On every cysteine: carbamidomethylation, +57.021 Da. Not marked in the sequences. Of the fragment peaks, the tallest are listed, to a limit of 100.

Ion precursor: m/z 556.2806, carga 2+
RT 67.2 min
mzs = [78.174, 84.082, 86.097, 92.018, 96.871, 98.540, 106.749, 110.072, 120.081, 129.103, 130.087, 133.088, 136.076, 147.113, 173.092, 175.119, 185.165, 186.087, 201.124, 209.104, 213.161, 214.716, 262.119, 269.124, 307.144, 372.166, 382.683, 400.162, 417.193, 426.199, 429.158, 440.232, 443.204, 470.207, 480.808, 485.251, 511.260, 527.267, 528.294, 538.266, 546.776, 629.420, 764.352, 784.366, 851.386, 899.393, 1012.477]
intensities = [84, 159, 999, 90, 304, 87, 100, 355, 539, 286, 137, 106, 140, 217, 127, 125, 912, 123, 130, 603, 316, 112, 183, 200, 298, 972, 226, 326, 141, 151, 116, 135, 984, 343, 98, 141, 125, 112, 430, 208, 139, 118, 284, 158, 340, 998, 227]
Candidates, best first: {"VLDNSIYCK": "very high, 99%"}
Explained intensity: 38% | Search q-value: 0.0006 | Protein match: Importin beta-like protein KAP122 (KAP122, P32767) | Position in protein: 811-819 | Protein's organism: Saccharomyces cerevisiae | Neutral mass: 1110.547 Da | Residues the ladder does not order: N4-I6
Ions assigned:
147.11	y1
307.14	y2
470.21	y3
784.37	y6
899.39	y7
1012.48	y8
213.16	b2
129.10	y1-H2O
130.09	y1-NH3
185.17	a2
84.08	immonium K-NH3
86.10	immonium L/I
136.08	immonium Y

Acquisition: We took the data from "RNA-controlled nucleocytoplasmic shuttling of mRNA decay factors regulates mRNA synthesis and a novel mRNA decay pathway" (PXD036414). Species of origin: Saccharomyces cerevisiae. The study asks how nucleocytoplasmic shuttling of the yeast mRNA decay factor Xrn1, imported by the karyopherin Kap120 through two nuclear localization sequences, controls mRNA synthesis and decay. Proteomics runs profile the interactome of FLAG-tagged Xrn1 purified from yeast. The sample: treatment: anti-FLAG pull-down (bait Xrn1-FLAG); extract: SDS-PAGE in-gel tryptic digest. The digestion used trypsin. Instrument: Q Exactive (fragmentation by HCD).